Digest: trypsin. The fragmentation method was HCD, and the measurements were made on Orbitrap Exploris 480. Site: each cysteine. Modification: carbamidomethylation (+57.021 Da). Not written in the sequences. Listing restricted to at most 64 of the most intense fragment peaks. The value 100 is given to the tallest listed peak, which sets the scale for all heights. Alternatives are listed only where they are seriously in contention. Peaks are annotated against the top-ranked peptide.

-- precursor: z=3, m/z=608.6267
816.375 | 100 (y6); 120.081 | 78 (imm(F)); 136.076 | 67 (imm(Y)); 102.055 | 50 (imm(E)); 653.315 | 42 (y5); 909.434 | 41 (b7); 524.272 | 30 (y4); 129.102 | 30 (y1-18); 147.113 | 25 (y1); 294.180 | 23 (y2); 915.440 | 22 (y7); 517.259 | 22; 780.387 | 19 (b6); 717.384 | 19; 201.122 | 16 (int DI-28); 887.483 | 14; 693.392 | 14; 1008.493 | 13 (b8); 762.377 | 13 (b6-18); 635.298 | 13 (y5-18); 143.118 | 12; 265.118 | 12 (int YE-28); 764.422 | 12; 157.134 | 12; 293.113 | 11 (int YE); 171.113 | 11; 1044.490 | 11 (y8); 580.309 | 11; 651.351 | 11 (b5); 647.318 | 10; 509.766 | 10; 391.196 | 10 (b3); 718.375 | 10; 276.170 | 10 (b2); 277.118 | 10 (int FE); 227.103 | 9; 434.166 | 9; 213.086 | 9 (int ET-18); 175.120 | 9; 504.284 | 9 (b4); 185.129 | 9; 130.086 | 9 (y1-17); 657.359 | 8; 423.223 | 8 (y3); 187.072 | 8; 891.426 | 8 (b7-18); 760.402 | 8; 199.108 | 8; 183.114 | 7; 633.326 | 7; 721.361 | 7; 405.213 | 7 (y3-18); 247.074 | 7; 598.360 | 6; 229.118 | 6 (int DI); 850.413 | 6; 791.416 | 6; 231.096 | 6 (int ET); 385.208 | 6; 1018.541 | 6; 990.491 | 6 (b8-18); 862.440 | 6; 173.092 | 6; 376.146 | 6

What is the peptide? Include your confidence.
{"FKDIFEEVYETEFK": "near certain"}

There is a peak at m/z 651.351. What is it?
At m/z 651.351 the ion is b5, which denotes the first 5 residues (FKDIF), charge 1+.

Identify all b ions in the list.
b2, b3, b4, b5, b6, b7 and b8.